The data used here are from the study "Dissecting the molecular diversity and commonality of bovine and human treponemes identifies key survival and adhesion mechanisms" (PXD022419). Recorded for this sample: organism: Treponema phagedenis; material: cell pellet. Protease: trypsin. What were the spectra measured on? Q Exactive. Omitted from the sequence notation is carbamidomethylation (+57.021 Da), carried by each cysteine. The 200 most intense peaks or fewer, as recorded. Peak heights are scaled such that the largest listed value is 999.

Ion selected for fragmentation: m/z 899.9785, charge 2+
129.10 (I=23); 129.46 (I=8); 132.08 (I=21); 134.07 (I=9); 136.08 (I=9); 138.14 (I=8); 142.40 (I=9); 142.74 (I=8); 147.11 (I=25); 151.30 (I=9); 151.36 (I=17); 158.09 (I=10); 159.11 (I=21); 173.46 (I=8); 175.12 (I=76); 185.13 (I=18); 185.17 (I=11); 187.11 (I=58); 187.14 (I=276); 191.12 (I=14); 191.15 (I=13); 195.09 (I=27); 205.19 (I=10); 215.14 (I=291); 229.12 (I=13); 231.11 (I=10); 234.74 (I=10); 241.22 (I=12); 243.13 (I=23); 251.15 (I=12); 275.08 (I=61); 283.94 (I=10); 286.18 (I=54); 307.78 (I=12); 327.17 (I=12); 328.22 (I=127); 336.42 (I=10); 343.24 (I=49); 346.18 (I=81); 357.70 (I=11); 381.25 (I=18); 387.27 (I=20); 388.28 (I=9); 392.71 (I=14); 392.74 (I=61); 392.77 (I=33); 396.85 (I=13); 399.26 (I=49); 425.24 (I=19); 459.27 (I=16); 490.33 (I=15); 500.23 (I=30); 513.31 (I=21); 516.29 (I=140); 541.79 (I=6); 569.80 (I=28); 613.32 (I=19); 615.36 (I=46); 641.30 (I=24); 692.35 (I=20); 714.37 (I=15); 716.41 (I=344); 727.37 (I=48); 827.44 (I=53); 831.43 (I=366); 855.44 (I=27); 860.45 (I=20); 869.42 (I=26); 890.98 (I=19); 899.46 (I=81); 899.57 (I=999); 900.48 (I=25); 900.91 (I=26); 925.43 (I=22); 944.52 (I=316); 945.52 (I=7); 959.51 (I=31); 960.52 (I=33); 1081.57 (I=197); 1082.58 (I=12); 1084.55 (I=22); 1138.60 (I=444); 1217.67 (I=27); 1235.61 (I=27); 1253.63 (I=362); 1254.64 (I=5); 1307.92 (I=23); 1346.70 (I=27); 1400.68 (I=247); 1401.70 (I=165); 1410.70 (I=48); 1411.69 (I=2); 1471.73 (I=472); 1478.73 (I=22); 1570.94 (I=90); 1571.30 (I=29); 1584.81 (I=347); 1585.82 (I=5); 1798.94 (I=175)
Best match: TIIAFDGHIDTVGIGNR
Estimated confidence: confident
Other candidates: none in contention
Modifications: none
Chemical formula: C79H127N23O25
Calculated monoisotopic mass: 1797.9373 Da
Error: +2.8 ppm
Cleavages seen: 14 of 16
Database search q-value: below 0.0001
Protein: Putative peptidase (ygeY, A0A0B7GUD4)
Position in protein: 73-89
Precursor neutral mass: 1797.942 Da
Marked peaks: 1471.73 y(14), 1138.60 y(11), 831.43 y(8), 1253.63 y(12), 1584.81 y(15), 716.41 y(7), 944.52 y(9), 215.14 b(2), 187.14 a(2), 1400.68 y(13), 1081.57 y(10), 1798.94 precursor, 516.29 y(5), 328.22 b(3), 346.18 y(3), 175.12 y(1), 827.44 a(8), 399.26 b(4), 727.37 y(14)-H2O^2+, 615.36 y(6), 569.80 y(11)^2+, 1235.61 y(12)-H2O, 855.44 b(8), 195.09 internal-GH, 890.98 precursor-H2O^2+, 381.25 b(4)-H2O, 185.13 internal-IA, 459.27 y(4), 229.12 internal-ID, 1082.58 y(10) isotope, 251.15 internal-HI, 158.09 y(1)-NH3, 945.52 y(9) isotope, 1585.82 y(15) isotope, 1254.64 y(12) isotope